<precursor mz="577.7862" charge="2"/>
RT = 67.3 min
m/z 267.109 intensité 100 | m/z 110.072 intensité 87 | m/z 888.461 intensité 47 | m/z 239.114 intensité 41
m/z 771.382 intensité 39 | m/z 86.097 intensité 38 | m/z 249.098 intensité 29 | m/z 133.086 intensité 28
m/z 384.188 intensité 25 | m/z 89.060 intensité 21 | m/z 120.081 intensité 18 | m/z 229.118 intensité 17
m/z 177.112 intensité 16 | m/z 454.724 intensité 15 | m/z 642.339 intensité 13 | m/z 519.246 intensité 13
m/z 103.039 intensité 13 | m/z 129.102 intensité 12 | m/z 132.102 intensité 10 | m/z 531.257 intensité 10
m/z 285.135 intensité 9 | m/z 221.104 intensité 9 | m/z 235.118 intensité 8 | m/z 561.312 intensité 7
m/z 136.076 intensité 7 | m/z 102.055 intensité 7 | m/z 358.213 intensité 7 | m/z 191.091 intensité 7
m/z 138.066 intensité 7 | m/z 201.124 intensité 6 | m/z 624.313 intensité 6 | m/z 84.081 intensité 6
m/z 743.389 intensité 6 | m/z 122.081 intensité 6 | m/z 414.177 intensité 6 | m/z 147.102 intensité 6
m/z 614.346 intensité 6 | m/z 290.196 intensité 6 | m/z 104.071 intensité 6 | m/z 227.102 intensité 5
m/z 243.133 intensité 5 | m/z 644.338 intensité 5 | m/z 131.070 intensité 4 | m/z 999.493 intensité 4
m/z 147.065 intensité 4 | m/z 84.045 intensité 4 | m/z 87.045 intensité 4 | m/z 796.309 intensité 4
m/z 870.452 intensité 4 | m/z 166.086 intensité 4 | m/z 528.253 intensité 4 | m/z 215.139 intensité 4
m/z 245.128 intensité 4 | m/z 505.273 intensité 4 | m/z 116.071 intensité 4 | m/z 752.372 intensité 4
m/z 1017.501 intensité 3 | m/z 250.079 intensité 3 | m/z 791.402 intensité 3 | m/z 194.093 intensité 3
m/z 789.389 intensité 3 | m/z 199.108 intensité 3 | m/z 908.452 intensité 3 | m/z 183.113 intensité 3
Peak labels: 84.05 is immonium E-H2O, 86.10 is immonium L/I, 102.06 is immonium E, 110.07 is immonium H, 120.08 is immonium F, 199.11 is int. EP-CO, 227.10 is int. EP, 229.12 is y2-H2O, 239.11 is a2, 245.13 is int. PF, 249.10 is b2-H2O, 267.11 is b2, 285.14 is int. FH, 358.21 is int. PFI, 384.19 is y3, 414.18 is int. FHE, 454.72 is b7^2, 519.25 is b8^2, 531.26 is y4, 624.31 is b5, 642.34 is int. PFIFH, 644.34 is y5, 743.39 is a6, 771.38 is b6, 791.40 is y6, 870.45 is y7-H2O, 888.46 is y7, 999.49 is y8-H2O, 1017.50 is y8
Best candidate: HEPFIFHEV (very high, 99%)
Monoisotopic mass: 1153.5556 Da; Bonds covered: 8 of 8; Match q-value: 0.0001; Organism: Homo sapiens; Measured neutral mass: 1153.558 Da

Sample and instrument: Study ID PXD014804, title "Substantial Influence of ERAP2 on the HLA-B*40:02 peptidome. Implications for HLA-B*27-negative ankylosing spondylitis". The sample originates from Homo sapiens. Conditions of this sample: strain: HMy2.C1R transfected with HLA-B*40:02; material: B lymphoblastoid cells; extract: HLA class I-bound peptides (W6/32 immunoaffinity, acid elution). Sample preparation did not include digestion with a protease. Acquisition details: instrument Q Exactive, fragmentation HCD.